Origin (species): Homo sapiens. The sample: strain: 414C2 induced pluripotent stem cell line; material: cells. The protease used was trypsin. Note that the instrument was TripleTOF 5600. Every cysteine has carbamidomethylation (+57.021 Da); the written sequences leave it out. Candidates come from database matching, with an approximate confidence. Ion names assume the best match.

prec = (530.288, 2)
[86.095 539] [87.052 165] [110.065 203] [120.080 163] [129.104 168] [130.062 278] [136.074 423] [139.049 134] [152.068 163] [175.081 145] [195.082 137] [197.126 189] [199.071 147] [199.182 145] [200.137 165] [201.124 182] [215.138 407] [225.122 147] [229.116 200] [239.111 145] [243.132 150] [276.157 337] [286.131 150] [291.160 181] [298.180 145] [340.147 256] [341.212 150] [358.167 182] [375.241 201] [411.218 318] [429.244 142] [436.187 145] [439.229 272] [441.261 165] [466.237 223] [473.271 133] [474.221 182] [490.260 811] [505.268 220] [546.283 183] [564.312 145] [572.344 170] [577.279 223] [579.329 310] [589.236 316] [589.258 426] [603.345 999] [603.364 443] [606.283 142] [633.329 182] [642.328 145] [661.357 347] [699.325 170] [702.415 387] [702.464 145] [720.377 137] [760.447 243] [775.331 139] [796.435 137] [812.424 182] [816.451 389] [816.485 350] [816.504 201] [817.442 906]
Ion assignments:
| m/z | ion |
|---|---|
| 603.345 | y5+ |
| 817.442 | y7+ |
| 490.260 | y4+ |
| 86.095 | imm L/I |
| 215.138 | a2+ |
| 702.415 | y6+ |
| 340.147 | b3-H2O+ |
| 375.241 | y3+ |
| 358.167 | b3+ |
| 243.132 | b2+ |
| 225.122 | b2-H2O+ |
Putative peptide: EIDVIDVTR, 99%
PTMs: none | Elemental formula: C45H78N12O17 | Theoretical neutral mass: 1058.5608 Da | Bond coverage: 5 of 8 | Species: Homo sapiens | Observed mass: 1058.561 Da | Residues the ladder does not order: E1-I2, V7-R9